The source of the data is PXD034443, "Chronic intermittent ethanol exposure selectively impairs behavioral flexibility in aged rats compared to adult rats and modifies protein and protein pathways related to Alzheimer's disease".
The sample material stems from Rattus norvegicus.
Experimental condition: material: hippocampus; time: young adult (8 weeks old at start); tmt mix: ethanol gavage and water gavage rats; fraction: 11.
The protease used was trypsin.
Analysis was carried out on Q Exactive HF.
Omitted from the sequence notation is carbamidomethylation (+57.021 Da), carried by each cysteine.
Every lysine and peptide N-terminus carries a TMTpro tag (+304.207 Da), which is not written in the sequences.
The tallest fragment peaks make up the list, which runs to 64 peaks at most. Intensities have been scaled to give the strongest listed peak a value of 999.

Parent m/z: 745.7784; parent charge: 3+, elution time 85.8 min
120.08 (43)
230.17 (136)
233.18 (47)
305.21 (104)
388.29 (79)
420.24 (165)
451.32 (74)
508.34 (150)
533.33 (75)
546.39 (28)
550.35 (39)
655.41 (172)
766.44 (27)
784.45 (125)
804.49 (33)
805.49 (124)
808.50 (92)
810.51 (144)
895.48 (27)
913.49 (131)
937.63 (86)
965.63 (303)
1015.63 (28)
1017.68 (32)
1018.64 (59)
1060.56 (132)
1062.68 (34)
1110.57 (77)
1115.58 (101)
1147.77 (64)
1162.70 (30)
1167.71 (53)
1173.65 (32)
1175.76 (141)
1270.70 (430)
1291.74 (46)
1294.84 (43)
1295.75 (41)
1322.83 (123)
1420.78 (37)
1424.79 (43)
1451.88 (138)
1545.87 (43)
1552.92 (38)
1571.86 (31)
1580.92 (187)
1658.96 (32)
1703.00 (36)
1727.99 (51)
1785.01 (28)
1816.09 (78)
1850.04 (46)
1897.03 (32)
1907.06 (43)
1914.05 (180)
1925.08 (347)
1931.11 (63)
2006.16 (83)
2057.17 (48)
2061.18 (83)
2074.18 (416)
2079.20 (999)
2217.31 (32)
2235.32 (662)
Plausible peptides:
1) DLKPLFEEFGK (0.99)
Modified residues: only the fixed ones; Calculated monoisotopic mass: 2234.3132 Da; Error: +0.1 ppm; Bond coverage: 10 of 10; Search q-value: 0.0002; Source protein: CUGBP Elav-like family member 4 (Celf4, A0A8I5ZKE7); Residues: 69-79; Measured neutral mass: 2234.313 Da; Order taken from the database: none
Identified fragments:
120.08 (43) Imm-F
230.17 (136) n/a
233.18 (47) n/a
305.21 (104) tag ion
388.29 (79) n/a
420.24 (165) b(1)
451.32 (74) y(1)
508.34 (150) y(2)
533.33 (75) b(2)
546.39 (28) n/a
550.35 (39) n/a
655.41 (172) y(3)
766.44 (27) y(4)-H2O
784.45 (125) y(4)
804.49 (33) n/a
805.49 (124) n/a
808.50 (92) n/a
810.51 (144) n/a
895.48 (27) y(5)-H2O
913.49 (131) y(5)
937.63 (86) a(3)
965.63 (303) b(3)
1015.63 (28) n/a
1017.68 (32) n/a
1018.64 (59) n/a
1060.56 (132) y(6)
1062.68 (34) b(4)
1110.57 (77) n/a
1115.58 (101) n/a
1147.77 (64) a(5)
1162.70 (30) n/a
1167.71 (53) n/a
1173.65 (32) y(7)
1175.76 (141) b(5)
1270.70 (430) y(8)
1291.74 (46) n/a
1294.84 (43) a(6)
1295.75 (41) n/a
1322.83 (123) b(6)
1420.78 (37) n/a
1424.79 (43) n/a
1451.88 (138) b(7)
1545.87 (43) n/a
1552.92 (38) a(8)
1571.86 (31) n/a
1580.92 (187) b(8)
1658.96 (32) n/a
1703.00 (36) y(9)
1727.99 (51) b(9)
1785.01 (28) b(10)
1816.09 (78) y(10)
1850.04 (46) n/a
1897.03 (32) n/a
1907.06 (43) n/a
1914.05 (180) n/a
1925.08 (347) n/a
1931.11 (63) n/a
2006.16 (83) n/a
2057.17 (48) n/a
2061.18 (83) n/a
2074.18 (416) n/a
2079.20 (999) n/a
2217.31 (32) n/a
2235.32 (662) precursor